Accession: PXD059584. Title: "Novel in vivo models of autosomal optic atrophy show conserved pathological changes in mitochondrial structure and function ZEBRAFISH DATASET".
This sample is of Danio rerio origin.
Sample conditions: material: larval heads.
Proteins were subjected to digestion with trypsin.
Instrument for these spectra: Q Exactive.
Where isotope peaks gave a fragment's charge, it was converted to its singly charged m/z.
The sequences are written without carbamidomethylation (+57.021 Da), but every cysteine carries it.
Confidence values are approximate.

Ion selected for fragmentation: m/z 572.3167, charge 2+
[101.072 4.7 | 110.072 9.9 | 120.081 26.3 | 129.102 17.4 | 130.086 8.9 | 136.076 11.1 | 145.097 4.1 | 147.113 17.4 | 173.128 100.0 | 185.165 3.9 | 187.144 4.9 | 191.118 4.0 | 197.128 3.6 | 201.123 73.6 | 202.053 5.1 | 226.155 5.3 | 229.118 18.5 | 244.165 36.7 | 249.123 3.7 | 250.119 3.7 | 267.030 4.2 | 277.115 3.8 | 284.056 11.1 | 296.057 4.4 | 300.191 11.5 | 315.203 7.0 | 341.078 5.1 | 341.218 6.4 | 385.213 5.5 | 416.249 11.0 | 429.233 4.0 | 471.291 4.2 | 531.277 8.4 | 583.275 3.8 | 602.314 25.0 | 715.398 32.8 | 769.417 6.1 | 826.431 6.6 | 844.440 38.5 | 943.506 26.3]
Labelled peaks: 147.113 (y1 +K), 244.165 (y2 +P), 315.203 (y3 +A), 416.249 (y4 +T), 531.277 (y5 +D), 602.314 (y6 +A), 715.398 (y7 +I), 844.440 (y8 +E), 943.506 (y9 +V), 201.123 (b2 +SL), 300.191 (b3 +V), 429.233 (b4 +E), 129.102 (y1-H2O), 130.086 (y1-NH3), 226.155 (y2-H2O), 826.431 (y8-H2O), 173.128 (a2), 229.118 (int VE)
Top hit: SLVEIADTAPK - high
Molecular formula: C50H86N12O18
Monoisotopic mass: 1142.6183 Da
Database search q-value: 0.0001
Protein: Importin-5 (kpnb3, B8JHR9)